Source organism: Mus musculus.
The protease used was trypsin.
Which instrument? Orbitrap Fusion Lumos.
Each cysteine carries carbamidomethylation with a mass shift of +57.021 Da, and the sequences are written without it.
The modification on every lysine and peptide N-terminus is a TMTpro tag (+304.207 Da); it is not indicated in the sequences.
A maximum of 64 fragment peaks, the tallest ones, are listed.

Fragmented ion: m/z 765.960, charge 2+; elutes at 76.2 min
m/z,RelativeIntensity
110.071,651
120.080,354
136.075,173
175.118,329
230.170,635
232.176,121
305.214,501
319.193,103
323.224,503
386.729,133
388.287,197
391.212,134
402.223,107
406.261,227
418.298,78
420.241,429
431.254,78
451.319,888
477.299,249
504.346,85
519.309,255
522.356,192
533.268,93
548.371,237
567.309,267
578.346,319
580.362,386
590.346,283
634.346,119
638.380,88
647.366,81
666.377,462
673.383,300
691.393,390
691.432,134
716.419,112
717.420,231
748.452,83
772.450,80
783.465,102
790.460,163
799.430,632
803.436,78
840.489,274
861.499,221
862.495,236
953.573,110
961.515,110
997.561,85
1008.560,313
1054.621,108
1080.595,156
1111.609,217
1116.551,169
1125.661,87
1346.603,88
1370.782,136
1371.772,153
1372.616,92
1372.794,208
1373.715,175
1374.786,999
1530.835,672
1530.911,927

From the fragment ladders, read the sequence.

With a charge of 2+, the precursor at m/z 765.960 amounts to 1529.905 Da as a neutral molecule.

y ladder (C-terminus first), start = water + proton (19.018):
y1 451.319: +432.301 = K(+304.21)
y2 522.356: +71.037 = A
y4 783.465: +261.109 = a gap (could be F + N, in either order)
y5 840.489: +57.024 = G
y6 953.573: +113.084 = L/I
y7 1054.621: +101.048 = T
y8 1125.661: +71.040 = A
End of the y ladder to MH+: 405.25 = T with the terminal +304.21

Take a proton (1.007) as the start and read the b series from the N-terminus:
b1 406.261: +405.254 = T with the terminal +304.21
b2 477.299: +71.038 = A
b3 578.346: +101.047 = T
b4 691.432: +113.086 = L/I
b5 748.452: +57.020 = G
b6 862.495: +114.043 = N
b8 1080.595: +218.100 = a gap (could be A + F, in either order)
MH+ - H2O - last b ion: 432.31 = K(+304.21)

The complement of y 522.356 lies 147.07 from b 862.495: F

The sequence assigned to this spectrum is TATLGNFAK, and its computed mass is 1529.906 Da. The ladders do not distinguish L from I.

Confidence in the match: 0.99
Peak assignments:
imm(F) 120.080
intact tag 305.214
b1 406.261
y1 451.319
b2 477.299
y2-H2O 504.346
y2 522.356
b3 578.346
b4 691.432
b5 748.452
y4 783.465
y5 840.489
b6 862.495
y6 953.573
y7 1054.621
b8 1080.595
y8 1125.661
prec 1530.911